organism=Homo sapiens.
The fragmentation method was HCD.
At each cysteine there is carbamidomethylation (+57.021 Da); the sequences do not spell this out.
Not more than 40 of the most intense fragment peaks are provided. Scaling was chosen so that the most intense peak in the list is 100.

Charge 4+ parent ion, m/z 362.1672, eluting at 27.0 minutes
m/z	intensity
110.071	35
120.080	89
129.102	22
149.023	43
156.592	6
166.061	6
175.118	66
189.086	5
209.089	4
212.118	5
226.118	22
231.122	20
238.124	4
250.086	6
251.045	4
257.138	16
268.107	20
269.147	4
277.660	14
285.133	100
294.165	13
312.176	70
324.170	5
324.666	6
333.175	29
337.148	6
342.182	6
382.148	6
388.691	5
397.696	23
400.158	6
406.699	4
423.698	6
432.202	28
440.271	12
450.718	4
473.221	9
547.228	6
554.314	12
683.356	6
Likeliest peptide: FHFDSEENKHR
Match probability: 99%
PTMs: none | Formula: C63H88N20O20 | Monoisotopic mass: 1444.6484 Da | Intensity explained: 72% | Bond coverage: 9 of 10 | Taxon: Homo sapiens | Observed mass: 1444.640 Da | Stretches of unproven order: F1-H2
Assigned peaks: 110.071 immonium H; 120.080 immonium F; 156.592 y2^2; 175.118 y1; 257.138 a2; 269.147 y4-NH3^2; 277.660 y4^2; 285.133 b2; 294.165 y2-H2O; 312.176 y2; 333.175 y5-H2O^2; 342.182 y5^2; 397.696 y6-H2O^2; 400.158 internal HFD; 406.699 y6^2; 432.202 b3; 440.271 y3; 547.228 b4; 554.314 y4; 683.356 y5